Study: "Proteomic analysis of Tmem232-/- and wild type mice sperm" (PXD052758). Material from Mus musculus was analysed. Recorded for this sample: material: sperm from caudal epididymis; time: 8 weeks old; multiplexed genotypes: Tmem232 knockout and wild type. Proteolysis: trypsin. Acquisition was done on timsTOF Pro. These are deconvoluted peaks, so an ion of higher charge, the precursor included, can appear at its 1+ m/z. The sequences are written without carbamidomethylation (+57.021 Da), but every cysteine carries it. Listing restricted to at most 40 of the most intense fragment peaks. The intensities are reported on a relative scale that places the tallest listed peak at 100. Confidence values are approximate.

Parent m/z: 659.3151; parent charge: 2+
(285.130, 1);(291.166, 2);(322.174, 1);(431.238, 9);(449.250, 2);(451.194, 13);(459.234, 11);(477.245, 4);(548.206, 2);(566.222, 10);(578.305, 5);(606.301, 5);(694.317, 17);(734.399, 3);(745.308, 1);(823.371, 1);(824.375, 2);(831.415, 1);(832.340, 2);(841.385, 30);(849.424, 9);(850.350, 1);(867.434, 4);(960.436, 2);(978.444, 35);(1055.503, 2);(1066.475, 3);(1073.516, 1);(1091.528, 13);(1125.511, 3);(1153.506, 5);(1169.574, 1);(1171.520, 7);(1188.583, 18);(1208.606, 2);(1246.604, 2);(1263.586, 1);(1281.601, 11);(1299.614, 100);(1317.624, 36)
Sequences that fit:
1) EPLHFKDCGSK - high
PTMs: only the fixed ones; Formula: C57H88N16O18S; Calculated mass: 1316.6183 Da; Precursor mass error: -2.0 ppm; Share of listed intensity explained: 61%; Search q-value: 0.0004; Precursor neutral mass: 1316.616 Da; Peptide ends: one end was not made by the enzyme
What each peak is:
291.166: y3
451.194: y4
566.222: y5
694.317: y6
841.385: y7
978.444: y8
1091.528: y9
1188.583: y10
477.245: b4
867.434: b7
1171.520: b10
823.371: y7-H2O
960.436: y8-H2O
1073.516: y9-H2O
322.174: b3-H2O
459.234: b4-H2O
606.301: b5-H2O
734.399: b6-H2O
849.424: b7-H2O
1066.475: b9-H2O
1153.506: b10-H2O
449.250: a4
1317.624: precursor